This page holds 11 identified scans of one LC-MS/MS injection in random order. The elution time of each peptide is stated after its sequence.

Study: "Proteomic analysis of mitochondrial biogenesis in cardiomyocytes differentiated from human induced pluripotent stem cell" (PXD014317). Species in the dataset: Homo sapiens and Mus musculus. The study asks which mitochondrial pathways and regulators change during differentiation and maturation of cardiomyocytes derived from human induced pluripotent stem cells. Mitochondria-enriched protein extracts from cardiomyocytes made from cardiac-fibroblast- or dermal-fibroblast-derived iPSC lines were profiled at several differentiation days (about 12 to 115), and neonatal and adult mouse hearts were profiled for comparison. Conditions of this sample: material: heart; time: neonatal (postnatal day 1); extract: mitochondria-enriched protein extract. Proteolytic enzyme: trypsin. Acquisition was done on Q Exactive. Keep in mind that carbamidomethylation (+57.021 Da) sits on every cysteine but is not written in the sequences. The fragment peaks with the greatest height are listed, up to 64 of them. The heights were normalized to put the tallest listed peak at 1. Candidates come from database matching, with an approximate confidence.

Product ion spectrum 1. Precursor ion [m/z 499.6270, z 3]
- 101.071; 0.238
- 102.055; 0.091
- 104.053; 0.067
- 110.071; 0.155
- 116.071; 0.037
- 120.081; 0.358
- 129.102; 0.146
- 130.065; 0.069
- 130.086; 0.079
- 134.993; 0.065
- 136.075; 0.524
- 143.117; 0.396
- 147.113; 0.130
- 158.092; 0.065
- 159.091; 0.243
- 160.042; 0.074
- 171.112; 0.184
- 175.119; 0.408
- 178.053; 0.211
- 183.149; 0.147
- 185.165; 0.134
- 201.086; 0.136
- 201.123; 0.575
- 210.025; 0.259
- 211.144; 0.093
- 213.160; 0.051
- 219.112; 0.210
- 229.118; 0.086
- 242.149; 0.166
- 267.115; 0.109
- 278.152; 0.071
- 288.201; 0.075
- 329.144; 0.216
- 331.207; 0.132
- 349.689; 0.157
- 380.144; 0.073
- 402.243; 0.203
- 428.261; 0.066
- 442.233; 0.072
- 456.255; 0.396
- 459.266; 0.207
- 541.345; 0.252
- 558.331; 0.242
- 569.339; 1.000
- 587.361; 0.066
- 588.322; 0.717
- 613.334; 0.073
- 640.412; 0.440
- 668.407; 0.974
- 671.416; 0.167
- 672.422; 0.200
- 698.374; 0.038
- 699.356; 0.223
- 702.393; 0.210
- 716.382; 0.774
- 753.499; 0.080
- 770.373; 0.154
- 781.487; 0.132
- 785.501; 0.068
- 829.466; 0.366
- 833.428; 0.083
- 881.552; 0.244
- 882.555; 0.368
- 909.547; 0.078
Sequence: RDALLVIQWNIR [0.99]
Fragment ions:
imm. Q: 101.071
y1-NH3: 158.092
imm. W: 159.091
y1: 175.119
int. LV-CO: 185.165
int. LV: 213.160
y2: 288.201
y3: 402.243
a4: 428.261
b4: 456.255
a5: 541.345
b5: 569.339
y4: 588.322
a6: 640.412
b6: 668.407
y5-NH3: 699.356
y5: 716.382
a7: 753.499
b7: 781.487
y6: 829.466
b8: 909.547
Further peaks fit a co-eluting peptide: AVAEQIPLLVQGVR, charge 3, m/z 498.30; its peaks: b2 171.112, b3 242.149, y3 331.207, y4 459.266, y5 558.331, y6 671.416, y8 881.552
Elution time: 169.5 minutes

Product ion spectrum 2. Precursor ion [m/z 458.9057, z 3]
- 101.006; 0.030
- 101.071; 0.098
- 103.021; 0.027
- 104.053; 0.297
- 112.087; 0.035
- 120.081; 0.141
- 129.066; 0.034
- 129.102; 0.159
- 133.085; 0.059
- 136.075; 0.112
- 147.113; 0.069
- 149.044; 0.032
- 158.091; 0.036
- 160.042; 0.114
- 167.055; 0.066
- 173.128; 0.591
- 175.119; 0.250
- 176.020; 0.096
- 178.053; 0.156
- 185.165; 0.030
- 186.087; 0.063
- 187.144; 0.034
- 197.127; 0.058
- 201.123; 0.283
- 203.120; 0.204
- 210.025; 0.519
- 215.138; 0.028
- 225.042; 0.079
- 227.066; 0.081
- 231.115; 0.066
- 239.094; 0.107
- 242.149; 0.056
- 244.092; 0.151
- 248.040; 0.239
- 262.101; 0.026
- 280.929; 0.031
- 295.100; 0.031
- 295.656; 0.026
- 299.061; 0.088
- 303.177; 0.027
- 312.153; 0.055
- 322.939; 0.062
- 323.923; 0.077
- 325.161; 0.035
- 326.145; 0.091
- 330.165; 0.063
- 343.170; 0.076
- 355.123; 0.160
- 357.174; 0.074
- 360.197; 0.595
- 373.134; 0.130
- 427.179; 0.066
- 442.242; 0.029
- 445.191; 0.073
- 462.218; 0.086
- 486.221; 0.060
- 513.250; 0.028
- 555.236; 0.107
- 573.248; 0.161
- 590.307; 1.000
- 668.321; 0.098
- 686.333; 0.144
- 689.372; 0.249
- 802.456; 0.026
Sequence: SLEDQLVMVGQR [0.99]
Fragment ions:
imm. Q: 101.071
imm. M: 104.053
imm. R-NH3: 112.087
y1-NH3: 158.091
a2: 173.128
y1: 175.119
int. GQ: 186.087
b2: 201.123
int. VM-CO: 203.120
int. VM: 231.115
int. QL: 242.149
int. DQ: 244.092
y5^2: 295.656
y2: 303.177
b3-H2O: 312.153
b3: 330.165
y3-NH3: 343.170
int. EDQ-H2O: 355.123
int. DQL: 357.174
y3: 360.197
int. EDQ: 373.134
b4-H2O: 427.179
y4-NH3: 442.242
b4: 445.191
int. LEDQ: 486.221
b5-H2O: 555.236
b5: 573.248
y5: 590.307
b6-H2O: 668.321
b6: 686.333
y6: 689.372
y7: 802.456
Elution time: 146.6 minutes

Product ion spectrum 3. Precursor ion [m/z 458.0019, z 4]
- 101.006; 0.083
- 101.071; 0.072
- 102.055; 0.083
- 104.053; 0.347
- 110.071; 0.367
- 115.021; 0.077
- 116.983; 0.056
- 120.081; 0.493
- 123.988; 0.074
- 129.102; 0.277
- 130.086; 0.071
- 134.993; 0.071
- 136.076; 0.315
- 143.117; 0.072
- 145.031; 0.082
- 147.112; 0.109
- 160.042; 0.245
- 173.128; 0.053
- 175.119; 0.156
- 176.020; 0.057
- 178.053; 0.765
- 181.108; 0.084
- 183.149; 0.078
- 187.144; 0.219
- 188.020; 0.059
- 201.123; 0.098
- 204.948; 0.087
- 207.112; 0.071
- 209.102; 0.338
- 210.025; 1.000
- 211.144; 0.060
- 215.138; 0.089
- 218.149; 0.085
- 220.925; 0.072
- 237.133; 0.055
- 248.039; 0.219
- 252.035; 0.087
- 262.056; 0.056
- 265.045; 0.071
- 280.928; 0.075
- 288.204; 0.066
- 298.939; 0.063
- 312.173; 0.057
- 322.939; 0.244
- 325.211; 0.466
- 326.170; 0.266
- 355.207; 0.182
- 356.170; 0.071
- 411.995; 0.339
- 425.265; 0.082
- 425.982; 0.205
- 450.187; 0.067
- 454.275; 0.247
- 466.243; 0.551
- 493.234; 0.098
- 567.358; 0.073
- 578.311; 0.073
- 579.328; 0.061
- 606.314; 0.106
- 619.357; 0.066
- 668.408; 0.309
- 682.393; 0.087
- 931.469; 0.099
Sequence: AHFHLPLDMVTLVHAK [0.99]
Fragment ions:
imm. M: 104.053
imm. H: 110.071
imm. F: 120.081
y1-H2O: 129.102
y1-NH3: 130.086
y1: 147.112
a2: 181.108
y2-NH3: 201.123
b2: 209.102
y2: 218.149
int. PLD: 326.170
y3: 355.207
b3: 356.170
y4: 454.275
b8^2: 466.243
b4: 493.234
y5: 567.358
b5: 606.314
y6: 668.408
b8: 931.469
Elution time: 148.9 minutes

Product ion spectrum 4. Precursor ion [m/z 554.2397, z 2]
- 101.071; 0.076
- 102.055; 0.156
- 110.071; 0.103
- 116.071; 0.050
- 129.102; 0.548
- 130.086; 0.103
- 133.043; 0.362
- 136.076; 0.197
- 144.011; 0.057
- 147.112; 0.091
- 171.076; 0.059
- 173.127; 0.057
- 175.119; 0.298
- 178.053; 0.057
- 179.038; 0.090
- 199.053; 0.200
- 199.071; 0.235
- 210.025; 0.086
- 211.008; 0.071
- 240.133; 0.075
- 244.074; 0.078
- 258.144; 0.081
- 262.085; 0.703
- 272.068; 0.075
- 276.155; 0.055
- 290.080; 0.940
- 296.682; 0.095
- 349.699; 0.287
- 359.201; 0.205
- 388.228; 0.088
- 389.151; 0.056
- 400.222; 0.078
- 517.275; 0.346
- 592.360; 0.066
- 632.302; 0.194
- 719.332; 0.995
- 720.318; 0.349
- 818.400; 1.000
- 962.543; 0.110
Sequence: CEVSDENVR [0.99]
Fragment ions:
imm. E: 102.055
a1: 133.043
y1: 175.119
a2: 262.085
b2-H2O: 272.068
b2: 290.080
y3: 388.228
b3: 389.151
y4: 517.275
y5: 632.302
y6: 719.332
y7: 818.400
Elution time: 36.2 minutes

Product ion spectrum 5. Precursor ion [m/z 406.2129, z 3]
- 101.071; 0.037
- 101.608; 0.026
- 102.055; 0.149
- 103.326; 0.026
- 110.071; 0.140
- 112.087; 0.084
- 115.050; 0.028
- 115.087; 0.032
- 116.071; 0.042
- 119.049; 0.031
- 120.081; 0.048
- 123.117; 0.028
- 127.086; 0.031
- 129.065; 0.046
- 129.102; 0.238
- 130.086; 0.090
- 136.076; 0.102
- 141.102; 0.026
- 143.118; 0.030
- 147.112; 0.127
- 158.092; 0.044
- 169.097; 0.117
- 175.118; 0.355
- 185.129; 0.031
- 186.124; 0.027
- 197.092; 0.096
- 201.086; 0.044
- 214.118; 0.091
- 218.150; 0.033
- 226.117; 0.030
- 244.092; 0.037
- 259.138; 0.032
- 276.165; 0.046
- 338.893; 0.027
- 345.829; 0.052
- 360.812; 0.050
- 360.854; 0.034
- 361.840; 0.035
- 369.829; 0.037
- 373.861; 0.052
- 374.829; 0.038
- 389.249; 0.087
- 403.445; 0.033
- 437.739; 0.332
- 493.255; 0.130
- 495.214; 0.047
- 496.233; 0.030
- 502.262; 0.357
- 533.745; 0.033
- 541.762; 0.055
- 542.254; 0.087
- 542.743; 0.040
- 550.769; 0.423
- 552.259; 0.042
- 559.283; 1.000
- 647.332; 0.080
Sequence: VNEAREELTR [0.99]
Fragment ions:
imm. E: 102.055
imm. R-NH3: 112.087
y1-NH3: 158.092
y1: 175.118
a2: 186.124
b2-NH3: 197.092
int. EA: 201.086
b2: 214.118
int. NE: 244.092
y2-NH3: 259.138
y2: 276.165
y3: 389.249
y7^2: 437.739
y8-H2O^2: 493.255
y8^2: 502.262
y9-NH3^2: 550.769
y9^2: 559.283
y5: 647.332
Elution time: 32.7 minutes

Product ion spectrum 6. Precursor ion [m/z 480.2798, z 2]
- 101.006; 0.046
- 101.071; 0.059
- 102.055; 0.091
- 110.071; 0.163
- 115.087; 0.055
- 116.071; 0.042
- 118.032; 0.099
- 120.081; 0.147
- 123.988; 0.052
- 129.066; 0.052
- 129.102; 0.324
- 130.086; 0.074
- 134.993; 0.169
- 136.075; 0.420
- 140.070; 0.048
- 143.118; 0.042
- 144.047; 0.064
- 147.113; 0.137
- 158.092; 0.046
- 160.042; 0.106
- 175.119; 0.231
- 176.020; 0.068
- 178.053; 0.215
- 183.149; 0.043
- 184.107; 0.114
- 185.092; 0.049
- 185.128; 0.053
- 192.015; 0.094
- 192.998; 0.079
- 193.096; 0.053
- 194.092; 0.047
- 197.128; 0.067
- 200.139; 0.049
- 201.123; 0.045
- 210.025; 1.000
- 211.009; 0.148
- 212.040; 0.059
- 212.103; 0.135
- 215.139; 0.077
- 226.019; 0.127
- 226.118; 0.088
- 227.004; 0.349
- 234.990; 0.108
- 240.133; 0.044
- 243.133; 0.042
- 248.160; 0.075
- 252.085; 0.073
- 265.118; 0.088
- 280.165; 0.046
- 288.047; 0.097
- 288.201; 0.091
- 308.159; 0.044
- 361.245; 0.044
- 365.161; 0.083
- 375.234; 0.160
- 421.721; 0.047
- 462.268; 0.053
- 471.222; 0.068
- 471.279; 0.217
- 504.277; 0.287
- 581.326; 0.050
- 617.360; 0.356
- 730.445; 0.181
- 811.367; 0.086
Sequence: QTILESIR [0.99]
Fragment ions:
a1: 101.071
imm. E: 102.055
y1-NH3: 158.092
y1: 175.119
b2-H2O: 212.103
y2: 288.201
y3: 375.234
prec-H2O^2: 471.279
y4: 504.277
y5: 617.360
y6: 730.445
Elution time: 107.1 minutes

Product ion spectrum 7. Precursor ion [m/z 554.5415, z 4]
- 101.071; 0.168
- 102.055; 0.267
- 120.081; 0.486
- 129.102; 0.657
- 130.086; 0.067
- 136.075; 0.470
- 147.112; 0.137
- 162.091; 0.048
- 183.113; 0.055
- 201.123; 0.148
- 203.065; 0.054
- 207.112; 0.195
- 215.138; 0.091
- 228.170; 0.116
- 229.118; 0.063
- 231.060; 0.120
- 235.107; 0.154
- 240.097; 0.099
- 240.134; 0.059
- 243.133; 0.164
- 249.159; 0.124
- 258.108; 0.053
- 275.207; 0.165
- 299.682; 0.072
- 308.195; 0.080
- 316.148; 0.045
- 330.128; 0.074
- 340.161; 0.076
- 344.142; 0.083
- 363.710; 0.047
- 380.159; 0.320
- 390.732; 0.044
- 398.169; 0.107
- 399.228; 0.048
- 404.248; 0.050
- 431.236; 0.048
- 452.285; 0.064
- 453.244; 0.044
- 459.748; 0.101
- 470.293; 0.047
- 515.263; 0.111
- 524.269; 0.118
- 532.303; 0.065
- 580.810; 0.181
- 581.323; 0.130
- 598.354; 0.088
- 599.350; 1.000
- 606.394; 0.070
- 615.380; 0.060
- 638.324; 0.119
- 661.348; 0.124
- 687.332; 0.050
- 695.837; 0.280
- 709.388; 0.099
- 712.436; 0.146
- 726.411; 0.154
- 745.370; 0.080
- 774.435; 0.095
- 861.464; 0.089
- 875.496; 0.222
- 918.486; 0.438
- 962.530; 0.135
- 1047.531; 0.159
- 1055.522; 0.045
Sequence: VKLEQQVDDLEGSLEQEKK [0.99]
Fragment ions:
imm. Q: 101.071
imm. E: 102.055
y1-H2O: 129.102
y1-NH3: 130.086
y1: 147.112
b2: 228.170
y2: 275.207
b5^2: 299.682
int. VDD: 330.128
int. DDL: 344.142
b6^2: 363.710
y3: 404.248
y7^2: 431.236
b4-H2O: 452.285
y8^2: 459.748
b4: 470.293
y9-H2O^2: 515.263
y9^2: 524.269
y4: 532.303
y10^2: 580.810
b5-NH3: 581.323
b5: 598.354
y11^2: 638.324
y5: 661.348
y12^2: 695.837
b6-NH3: 709.388
b6: 726.411
y13^2: 745.370
y6: 774.435
y7: 861.464
y8: 918.486
y9: 1047.531
Elution time: 126.4 minutes

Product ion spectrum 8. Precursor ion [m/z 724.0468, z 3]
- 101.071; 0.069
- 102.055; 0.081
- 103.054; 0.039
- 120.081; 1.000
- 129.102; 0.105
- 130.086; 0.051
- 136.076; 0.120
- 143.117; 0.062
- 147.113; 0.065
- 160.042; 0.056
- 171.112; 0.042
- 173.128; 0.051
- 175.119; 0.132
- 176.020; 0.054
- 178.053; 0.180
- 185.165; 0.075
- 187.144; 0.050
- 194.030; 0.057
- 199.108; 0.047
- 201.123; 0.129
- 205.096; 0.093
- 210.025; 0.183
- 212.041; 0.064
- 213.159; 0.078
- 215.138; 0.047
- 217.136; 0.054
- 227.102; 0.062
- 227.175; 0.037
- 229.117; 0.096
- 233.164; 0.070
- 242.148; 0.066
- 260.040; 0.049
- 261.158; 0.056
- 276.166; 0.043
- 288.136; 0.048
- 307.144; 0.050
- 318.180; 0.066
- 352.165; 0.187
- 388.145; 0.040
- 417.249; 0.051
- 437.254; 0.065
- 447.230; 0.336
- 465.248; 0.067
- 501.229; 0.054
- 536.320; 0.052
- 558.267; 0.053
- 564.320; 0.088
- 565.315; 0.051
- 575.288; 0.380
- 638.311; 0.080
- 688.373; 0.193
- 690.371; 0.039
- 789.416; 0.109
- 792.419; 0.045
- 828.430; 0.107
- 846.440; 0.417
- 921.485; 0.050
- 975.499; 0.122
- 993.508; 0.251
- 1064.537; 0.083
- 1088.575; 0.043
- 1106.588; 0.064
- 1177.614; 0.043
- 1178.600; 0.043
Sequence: FGFIVIDGSGALFGTLQGNTR [0.99]
Fragment ions:
imm. Q: 101.071
imm. F: 120.081
y1: 175.119
int. IV-CO: 185.165
int. TL-CO: 187.144
int. ID-CO: 201.123
b2: 205.096
int. IV: 213.159
int. TL: 215.138
int. ID: 229.117
int. FI-CO: 233.164
int. LQ: 242.148
int. FI: 261.158
y2: 276.166
int. GFI: 318.180
b3: 352.165
int. GFIV: 417.249
a4: 437.254
y4: 447.230
b4: 465.248
a5: 536.320
y5-NH3: 558.267
b5: 564.320
y5: 575.288
y6: 688.373
y7: 789.416
b7: 792.419
y8-H2O: 828.430
y8: 846.440
b10-H2O: 975.499
b10: 993.508
b11: 1064.537
y10-H2O: 1088.575
y10: 1106.588
b12: 1177.614
Elution time: 186.5 minutes

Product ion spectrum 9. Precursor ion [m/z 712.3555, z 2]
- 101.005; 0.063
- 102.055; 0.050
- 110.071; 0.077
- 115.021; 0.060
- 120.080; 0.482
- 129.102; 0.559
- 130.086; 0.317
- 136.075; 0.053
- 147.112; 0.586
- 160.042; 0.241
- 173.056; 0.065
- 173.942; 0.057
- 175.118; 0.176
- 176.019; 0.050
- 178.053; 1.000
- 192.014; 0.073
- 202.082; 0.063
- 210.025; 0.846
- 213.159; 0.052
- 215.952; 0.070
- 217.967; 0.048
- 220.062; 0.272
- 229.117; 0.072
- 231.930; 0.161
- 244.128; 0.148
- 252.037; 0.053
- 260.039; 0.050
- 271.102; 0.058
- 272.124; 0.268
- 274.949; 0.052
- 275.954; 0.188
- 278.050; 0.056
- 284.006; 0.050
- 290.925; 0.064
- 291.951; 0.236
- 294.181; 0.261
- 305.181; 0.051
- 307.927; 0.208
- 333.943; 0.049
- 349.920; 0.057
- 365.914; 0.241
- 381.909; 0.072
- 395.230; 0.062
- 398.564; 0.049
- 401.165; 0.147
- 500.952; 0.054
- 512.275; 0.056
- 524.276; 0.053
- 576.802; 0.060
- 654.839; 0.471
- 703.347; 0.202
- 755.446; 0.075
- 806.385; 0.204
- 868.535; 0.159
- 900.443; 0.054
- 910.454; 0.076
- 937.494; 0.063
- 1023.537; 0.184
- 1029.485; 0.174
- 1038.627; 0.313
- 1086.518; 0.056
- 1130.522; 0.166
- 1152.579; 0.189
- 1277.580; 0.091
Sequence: DGVELTREETFK [0.99]
Fragment ions:
imm. E: 102.055
imm. F: 120.080
y1-H2O: 129.102
y1-NH3: 130.086
y1: 147.112
b2: 173.056
a3: 244.128
b3: 272.124
y2: 294.181
y3: 395.230
b4: 401.165
y8^2: 512.275
y4: 524.276
y9^2: 576.802
y11^2: 654.839
prec-H2O^2: 703.347
b8: 900.443
y7: 910.454
y8: 1023.537
b9: 1029.485
b10: 1130.522
y9: 1152.579
b11: 1277.580
Elution time: 91.7 minutes

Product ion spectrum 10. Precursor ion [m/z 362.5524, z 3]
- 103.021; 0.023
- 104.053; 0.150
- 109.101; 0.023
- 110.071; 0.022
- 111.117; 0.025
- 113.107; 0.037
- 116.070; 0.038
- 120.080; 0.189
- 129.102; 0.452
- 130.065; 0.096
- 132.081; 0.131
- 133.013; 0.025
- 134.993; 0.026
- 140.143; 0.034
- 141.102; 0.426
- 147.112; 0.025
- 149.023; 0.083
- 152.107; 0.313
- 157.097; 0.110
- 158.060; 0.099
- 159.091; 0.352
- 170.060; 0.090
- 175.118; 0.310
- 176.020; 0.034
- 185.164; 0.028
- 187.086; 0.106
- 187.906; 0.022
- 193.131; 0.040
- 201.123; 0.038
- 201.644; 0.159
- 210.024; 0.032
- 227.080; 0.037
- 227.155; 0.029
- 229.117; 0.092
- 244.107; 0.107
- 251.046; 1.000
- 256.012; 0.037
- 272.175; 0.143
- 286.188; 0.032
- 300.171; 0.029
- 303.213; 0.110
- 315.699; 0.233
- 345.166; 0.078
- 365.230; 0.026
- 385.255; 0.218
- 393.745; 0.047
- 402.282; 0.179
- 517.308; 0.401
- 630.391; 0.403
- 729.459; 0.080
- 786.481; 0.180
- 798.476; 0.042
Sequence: LWGVIDVKR [0.99]
Fragment ions:
int. GV-CO: 129.102
int. GV: 157.097
imm. W: 159.091
y1: 175.118
y3-NH3^2: 193.131
int. ID-CO: 201.123
y3^2: 201.644
int. ID: 229.117
int. WG: 244.107
a2: 272.175
y2-NH3: 286.188
b2: 300.171
y2: 303.213
y5^2: 315.699
y6^2: 365.230
y3-NH3: 385.255
y7^2: 393.745
y3: 402.282
y4: 517.308
y5: 630.391
y6: 729.459
y7: 786.481
Elution time: 117.9 minutes

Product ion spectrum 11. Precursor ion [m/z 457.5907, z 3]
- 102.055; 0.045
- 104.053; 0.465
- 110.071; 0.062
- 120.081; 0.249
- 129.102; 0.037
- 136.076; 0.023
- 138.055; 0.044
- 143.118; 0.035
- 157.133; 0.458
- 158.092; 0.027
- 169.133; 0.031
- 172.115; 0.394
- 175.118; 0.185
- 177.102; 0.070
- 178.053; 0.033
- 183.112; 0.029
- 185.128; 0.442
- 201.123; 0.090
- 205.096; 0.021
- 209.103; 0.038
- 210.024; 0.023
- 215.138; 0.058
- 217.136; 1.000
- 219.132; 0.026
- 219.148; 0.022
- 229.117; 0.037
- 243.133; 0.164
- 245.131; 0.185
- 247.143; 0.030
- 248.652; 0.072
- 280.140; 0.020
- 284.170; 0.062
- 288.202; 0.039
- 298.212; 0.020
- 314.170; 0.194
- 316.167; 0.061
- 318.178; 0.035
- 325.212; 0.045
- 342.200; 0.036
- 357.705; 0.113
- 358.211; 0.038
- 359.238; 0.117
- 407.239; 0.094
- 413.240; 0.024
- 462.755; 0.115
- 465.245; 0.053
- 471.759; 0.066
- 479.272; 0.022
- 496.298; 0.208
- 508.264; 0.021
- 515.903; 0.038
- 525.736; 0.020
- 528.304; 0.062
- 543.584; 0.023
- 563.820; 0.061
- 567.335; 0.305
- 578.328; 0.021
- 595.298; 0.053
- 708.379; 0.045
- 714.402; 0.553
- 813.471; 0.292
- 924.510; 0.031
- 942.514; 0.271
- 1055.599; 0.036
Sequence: MLALEVFAHALR [0.99]
Fragment ions:
imm. E: 102.055
imm. M: 104.053
imm. H: 110.071
imm. F: 120.081
int. LA-CO: 157.133
y1-NH3: 158.092
y1: 175.118
int. LA: 185.128
int. EV-CO: 201.123
int. AH: 209.103
int. LE-CO: 215.138
a2: 217.136
int. VF-CO: 219.148
int. EV: 229.117
int. LE: 243.133
b2: 245.131
int. VF: 247.143
y4^2: 248.652
int. AHA: 280.140
y5^2: 284.170
y2: 288.202
int. LAL: 298.212
int. ALE: 314.170
b3: 316.167
int. VFA: 318.178
int. LEV: 342.200
y6^2: 357.705
y3: 359.238
y7^2: 407.239
int. ALEV: 413.240
y8-H2O^2: 462.755
y8^2: 471.759
y4-NH3: 479.272
y4: 496.298
y9^2: 528.304
y10^2: 563.820
y5: 567.335
y6: 714.402
y7: 813.471
y8-H2O: 924.510
y8: 942.514
y9: 1055.599
Elution time: 181.5 minutes